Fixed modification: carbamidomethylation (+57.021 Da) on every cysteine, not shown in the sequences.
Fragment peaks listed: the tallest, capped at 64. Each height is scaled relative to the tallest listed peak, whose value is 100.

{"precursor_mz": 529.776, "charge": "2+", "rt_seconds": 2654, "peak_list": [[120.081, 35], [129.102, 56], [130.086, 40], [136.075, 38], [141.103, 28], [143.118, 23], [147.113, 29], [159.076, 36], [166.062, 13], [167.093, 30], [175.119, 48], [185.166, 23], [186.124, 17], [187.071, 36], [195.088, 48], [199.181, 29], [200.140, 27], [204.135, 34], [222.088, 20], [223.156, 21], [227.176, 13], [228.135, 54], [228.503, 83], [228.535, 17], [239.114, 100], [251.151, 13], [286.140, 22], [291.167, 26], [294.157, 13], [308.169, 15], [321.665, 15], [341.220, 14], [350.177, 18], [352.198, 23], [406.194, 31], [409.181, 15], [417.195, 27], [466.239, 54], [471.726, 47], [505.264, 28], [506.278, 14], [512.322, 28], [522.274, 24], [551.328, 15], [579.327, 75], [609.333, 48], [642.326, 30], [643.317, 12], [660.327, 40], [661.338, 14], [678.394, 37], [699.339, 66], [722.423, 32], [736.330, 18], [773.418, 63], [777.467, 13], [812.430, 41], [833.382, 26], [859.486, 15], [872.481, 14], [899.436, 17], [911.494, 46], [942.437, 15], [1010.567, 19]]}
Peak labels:
y1 +R	175.119
y5	660.327
y6 +I	773.418
y7 +V	872.481
b2 +DA	187.071
b3 +V	286.140
y5-18	642.326
y5-18(2+)	321.665
a2	159.076
Putative peptide: DAVIQDLER [near certain]
Modifications: none
Monoisotopic mass: 1057.5404 Da
Share of listed intensity explained: 15%
Bond coverage: 4 of 8
Source protein: Palladin (PALLD, Q8WX93)
Protein positions: 902-910
Species: Homo sapiens

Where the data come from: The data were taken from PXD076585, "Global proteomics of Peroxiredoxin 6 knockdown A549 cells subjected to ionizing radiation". The sample under study is from Homo sapiens. Experimental condition: strain: A549; material: cells. The digest was prepared with trypsin. The peptide ions were fragmented by HCD; the mass spectrometer was Orbitrap Exploris 480.